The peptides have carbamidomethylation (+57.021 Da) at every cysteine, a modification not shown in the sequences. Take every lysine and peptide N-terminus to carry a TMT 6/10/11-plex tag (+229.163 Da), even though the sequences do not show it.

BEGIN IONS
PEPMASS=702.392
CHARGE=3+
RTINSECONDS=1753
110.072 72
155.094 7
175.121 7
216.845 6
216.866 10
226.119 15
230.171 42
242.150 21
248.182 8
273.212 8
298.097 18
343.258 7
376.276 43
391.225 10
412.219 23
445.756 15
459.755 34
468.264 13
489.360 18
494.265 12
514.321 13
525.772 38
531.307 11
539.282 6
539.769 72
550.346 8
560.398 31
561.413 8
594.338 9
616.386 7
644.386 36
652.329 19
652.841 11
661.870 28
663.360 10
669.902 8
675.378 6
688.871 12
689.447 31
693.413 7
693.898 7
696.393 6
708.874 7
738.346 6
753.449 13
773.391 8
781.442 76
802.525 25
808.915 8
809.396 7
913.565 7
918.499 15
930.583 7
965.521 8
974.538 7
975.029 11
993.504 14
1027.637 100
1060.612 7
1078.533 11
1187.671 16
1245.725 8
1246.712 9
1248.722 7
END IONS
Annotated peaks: 376.276 = y1 +K, 489.360 = y2 +L, 560.398 = y3 +A, 689.447 = y4 +E, 802.525 = y5 +L, 930.583 = y6 +Q, 1027.637 = y7 +P, 514.321 = y7^2, 1187.671 = y8 +C, 594.338 = y8^2, 644.386 = b4, 781.442 = b5 +H, 391.225 = b5^2, 918.499 = b6 +H, 459.755 = b6^2, 1078.533 = b7 +C, 539.769 = b7^2, 652.329 = b9^2 +PQ, 708.874 = b10^2 +L, 773.391 = b11^2 +E, 808.915 = b12^2 +A, 913.565 = y6-17, 273.212 = a1, 616.386 = a4, 753.449 = a5, 696.393 = parent-18^3, 226.119 = internal-PQ, 242.150 = internal-QL, 298.097 = internal-HC, 539.282 = internal-PQLEA, 110.072 = imm. H, 230.171 = intact tag
Possible sequences:
1. AETLHHCPQLEALK, probability 0.99
Share of listed intensity explained: 70% | Backbone bonds with an ion: 10 of 13 | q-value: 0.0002 | Protein's organism: Rattus norvegicus | Neutral mass: 2104.154 Da | Stretches of unproven order: A1-L4

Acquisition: The biological source of the sample is Rattus norvegicus. Sample conditions: material: adenohypophysis; multiplexed conditions: negative control and GnRH (gonadorelin) treated. The protease here was trypsin. Precursors were fragmented using HCD; instrument: Q Exactive HF.